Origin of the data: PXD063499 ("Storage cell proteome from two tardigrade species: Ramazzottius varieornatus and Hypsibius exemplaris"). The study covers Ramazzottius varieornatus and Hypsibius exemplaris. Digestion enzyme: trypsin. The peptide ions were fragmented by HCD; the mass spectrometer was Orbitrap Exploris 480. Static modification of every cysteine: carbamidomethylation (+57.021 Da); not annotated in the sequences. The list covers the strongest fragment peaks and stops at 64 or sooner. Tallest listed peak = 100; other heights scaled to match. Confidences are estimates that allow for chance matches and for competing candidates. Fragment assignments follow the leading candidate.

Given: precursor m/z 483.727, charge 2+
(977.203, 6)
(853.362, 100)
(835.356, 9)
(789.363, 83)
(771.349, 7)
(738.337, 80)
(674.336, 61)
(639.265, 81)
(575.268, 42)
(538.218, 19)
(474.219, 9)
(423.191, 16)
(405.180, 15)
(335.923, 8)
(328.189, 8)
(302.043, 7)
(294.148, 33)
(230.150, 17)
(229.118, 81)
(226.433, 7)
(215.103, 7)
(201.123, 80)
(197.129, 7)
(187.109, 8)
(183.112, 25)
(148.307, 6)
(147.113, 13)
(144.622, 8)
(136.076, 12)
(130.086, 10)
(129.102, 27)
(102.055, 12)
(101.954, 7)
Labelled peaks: y7 853.362, y7-CH4SO 789.363, y5 639.265, b2 229.118, y6 738.337, a2 201.123, y6-CH4SO 674.336, y5-CH4SO 575.268, y2 294.148, y1-H2O 129.102, y4 538.218, y2-CH4SO 230.150, y3 423.191, y3-H2O 405.180, y1 147.113, immonium E 102.055, y1-NH3 130.086, y4-CH4SO 474.219, y7-H2O 835.356, internal-DV-CO 187.109, b3 328.189, internal-DV 215.103
Likeliest peptide: IDVTDEM[Oxidation]K
P(correct): 0.65
Other possibilities: LDVTDEM[Oxidation]K, probability 0.30
The sequence fits with Ile and with Leu.